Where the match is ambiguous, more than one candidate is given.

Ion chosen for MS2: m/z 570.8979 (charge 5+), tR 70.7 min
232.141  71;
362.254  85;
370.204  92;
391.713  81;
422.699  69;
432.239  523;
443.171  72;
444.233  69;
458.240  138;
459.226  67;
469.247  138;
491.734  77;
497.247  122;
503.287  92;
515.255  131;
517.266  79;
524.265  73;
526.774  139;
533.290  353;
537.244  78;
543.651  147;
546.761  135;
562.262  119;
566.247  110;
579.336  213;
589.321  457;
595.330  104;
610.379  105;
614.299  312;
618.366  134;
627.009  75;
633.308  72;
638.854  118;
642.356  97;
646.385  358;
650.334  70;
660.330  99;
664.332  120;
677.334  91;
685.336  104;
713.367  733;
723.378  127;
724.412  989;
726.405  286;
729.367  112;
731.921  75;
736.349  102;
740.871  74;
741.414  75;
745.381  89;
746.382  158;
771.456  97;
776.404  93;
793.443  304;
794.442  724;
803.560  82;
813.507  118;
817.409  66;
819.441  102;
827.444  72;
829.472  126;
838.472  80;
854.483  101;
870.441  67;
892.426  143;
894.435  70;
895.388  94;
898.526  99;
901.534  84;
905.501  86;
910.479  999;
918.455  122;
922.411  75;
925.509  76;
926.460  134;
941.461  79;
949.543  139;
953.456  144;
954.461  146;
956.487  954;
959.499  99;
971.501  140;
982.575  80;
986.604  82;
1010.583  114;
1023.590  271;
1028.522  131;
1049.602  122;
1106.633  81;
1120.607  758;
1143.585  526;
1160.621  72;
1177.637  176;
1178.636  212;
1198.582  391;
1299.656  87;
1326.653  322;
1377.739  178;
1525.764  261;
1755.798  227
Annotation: 610.379 is y5+; 724.412 is y7+; 910.479 is y9+; 1120.607 is y11+; 1177.637 is y12+; 589.321 is y12++; 638.854 is y13++; 1377.739 is y14+; 746.382 is y22+++; 614.299 is b5+; 713.367 is b6+; 954.461 is b9+; 1198.582 is b11+; 1326.653 is b12+; 503.287 is y10-H2O++; 1160.621 is y12-NH3+; 1178.636 is y23-H2O++; 459.226 is b4-H2O+; 517.266 is b10-H2O++
Match: YKGQHVPGSPFQFTVGPLGEGGAHKVR (fairly high, 90%)
Modifications: none
Formula: C130H196N38O35
Precursor mass error: -6.8 ppm
Matched intensity: 35%
Cleavages seen: 12 of 26
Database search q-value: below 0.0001
Measured neutral mass: 2849.453 Da
Residues the ladder does not order: Y1-H5, P7-S9, P10-F11, P17-L18, G19-E20, A23-R27

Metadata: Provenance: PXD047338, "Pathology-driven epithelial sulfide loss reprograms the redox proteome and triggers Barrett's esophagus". Source organism: Homo sapiens. Recorded for this sample: material: esophageal biopsy. Peptides were produced with trypsin as the protease. Acquired on timsTOF Pro 2.